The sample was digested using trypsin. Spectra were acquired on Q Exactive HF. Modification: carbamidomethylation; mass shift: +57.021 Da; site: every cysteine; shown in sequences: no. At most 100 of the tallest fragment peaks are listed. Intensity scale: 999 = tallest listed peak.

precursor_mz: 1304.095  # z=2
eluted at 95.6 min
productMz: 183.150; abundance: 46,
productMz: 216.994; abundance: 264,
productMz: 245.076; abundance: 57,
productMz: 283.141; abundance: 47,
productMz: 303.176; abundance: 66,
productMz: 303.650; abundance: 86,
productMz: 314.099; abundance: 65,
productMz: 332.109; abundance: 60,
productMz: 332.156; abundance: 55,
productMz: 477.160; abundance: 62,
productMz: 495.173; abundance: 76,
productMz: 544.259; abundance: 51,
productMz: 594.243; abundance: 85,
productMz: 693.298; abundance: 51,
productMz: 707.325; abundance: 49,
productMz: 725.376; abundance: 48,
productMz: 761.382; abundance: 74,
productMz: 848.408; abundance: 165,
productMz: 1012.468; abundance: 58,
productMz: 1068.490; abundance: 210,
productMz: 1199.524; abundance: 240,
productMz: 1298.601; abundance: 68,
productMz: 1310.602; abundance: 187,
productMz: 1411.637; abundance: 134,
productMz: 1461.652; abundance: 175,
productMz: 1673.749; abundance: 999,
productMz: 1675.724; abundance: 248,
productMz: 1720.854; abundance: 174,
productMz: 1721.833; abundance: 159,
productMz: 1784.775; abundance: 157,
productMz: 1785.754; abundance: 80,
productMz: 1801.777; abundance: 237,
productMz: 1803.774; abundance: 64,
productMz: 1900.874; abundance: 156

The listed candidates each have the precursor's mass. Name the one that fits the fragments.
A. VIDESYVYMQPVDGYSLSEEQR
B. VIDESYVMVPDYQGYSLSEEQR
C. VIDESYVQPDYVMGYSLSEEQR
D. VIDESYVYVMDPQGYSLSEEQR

C. How many b and y ions does each candidate match? 8 for A, 9 for B, 12 for C and 9 for D.

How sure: 99%
Fragment assignments: {"y14": 1673.749, "y10": 1199.524, "y15": 1801.777, "y9": 1068.490, "y12": 1461.652, "y7": 848.408, "y15-NH3": 1784.775, "y16": 1900.874, "internal DESY": 495.173, "y6": 761.382, "y11": 1298.601, "y2": 303.176, "internal DES-H2O": 314.099, "internal DES": 332.109, "internal DE": 245.076, "b5": 544.259, "b6": 707.325}